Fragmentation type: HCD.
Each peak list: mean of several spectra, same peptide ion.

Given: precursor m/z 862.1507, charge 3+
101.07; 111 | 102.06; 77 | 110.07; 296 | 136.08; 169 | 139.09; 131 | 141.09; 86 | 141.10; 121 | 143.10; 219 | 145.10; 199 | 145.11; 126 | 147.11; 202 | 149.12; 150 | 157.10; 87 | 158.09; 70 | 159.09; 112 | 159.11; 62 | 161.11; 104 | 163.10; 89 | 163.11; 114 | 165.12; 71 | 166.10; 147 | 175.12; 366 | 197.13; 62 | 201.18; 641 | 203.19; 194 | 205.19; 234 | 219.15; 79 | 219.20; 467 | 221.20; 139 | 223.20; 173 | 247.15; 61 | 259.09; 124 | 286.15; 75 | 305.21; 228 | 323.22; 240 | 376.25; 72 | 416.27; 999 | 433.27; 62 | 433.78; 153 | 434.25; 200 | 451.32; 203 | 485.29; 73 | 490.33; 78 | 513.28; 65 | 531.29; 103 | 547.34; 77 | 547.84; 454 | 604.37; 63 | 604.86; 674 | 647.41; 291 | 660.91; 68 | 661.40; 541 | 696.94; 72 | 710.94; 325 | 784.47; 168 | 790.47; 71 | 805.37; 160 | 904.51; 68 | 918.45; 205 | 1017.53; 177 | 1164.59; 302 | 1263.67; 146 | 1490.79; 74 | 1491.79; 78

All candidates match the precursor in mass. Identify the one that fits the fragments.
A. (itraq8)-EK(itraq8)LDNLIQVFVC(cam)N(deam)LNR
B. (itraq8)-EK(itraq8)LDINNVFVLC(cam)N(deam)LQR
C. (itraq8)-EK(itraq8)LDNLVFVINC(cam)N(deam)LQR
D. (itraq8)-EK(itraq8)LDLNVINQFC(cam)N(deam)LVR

C
The b and y ion matches total 9 for A, 11 for B, 17 for C and 11 for D.

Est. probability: 95%
Identified fragments: y3 (416.27), b5^2 (604.86), b6^2 (661.40), b4^2 (547.84), y1 (175.12), b7^2 (710.94), y9 (1164.59), intact tag (305.21), y7 (918.45), b1 (434.25), y8 (1017.53), b8^2 (784.47), y6 (805.37), b2^2 (433.78), y10 (1263.67), immonium Q (101.07), y4 (531.29), internal VF-CO (219.15), b3^2 (490.33), y12+i (1491.79), immonium E (102.06), y2-NH3 (286.15), y12 (1490.79), y1-NH3 (158.09), y4-H2O (513.28), internal VF (247.15)